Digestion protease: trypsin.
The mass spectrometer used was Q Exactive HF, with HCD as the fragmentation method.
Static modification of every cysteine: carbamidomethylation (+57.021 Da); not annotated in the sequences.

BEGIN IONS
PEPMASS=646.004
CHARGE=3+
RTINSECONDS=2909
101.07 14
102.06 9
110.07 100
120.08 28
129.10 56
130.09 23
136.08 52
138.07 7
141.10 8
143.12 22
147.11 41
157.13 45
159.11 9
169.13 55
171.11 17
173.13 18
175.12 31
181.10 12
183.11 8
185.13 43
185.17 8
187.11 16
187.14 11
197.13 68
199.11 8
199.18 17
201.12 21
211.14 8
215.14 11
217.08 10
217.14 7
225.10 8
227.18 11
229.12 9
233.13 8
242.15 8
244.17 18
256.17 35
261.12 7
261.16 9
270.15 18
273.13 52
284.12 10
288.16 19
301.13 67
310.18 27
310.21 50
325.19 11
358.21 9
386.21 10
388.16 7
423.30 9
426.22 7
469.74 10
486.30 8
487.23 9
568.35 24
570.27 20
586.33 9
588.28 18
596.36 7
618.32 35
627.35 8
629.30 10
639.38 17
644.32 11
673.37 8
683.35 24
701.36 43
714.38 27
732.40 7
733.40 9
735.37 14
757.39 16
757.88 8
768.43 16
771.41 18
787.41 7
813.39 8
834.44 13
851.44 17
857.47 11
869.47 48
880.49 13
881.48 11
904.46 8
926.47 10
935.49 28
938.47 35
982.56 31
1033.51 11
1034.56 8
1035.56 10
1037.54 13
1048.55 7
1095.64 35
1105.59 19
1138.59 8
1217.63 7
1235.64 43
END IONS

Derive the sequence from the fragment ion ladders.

Precursor neutral mass is 1934.990 Da (m/z 646.004, charge state 3+).

Beginning at water plus a proton (19.018), read the y ions from the C-terminus:
y1 147.11: +128.09 = K
y2 310.18: +163.07 = Y
y ion 627.35: +317.17 = a stretch that the mass alone does not identify
y ion 714.38: +87.03 = S
y ion 851.44: +137.06 = H
y ion 938.47: +87.03 = S
y ion 1037.54: +99.07 = V
y ion 1138.59: +101.05 = T
y ion 1235.64: +97.05 = P
Last y ion to MH+: 700.36 = a stretch that the mass alone does not identify

The b series goes from the N-terminus, and its starting value is a proton (1.007):
b2 301.13: +300.12 = possibly H + Y, or N + W
b3 388.16: +87.03 = S
b4 487.23: +99.07 = V
b5 588.28: +101.05 = T
b6 701.36: +113.08 = L/I

So far the sequence reads [gap 300.12]SVTLPTVSHS[gap 317.17]YK, with masses in place of the unread parts. Any L could be I.

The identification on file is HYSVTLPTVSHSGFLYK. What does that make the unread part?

The gap of 300.12 is HY, calculated 300.122.
The gap of 317.17 is GFL, calculated 317.174.
Total: 1934.989 Da calculated, 1934.990 Da from the precursor.

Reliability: very high
Fragment annotation:
- 110.07: immonium H
- 120.08: immonium F
- 129.10: y1-H2O
- 130.09: y1-NH3
- 136.08: immonium Y
- 147.11: y1
- 270.15: internal-SVT-H2O
- 273.13: a2
- 288.16: internal-SVT
- 301.13: b2
- 310.18: y2
- 388.16: b3
- 426.22: y7++
- 469.74: y8++
- 487.23: b4
- 570.27: b5-H2O
- 588.28: b5
- 618.32: y11++
- 627.35: y5
- 673.37: a6
- 683.35: b6-H2O
- 701.36: b6
- 714.38: y6
- 851.44: y7
- 938.47: y8
- 1037.54: y9
- 1138.59: y10
- 1217.63: y11-H2O
- 1235.64: y11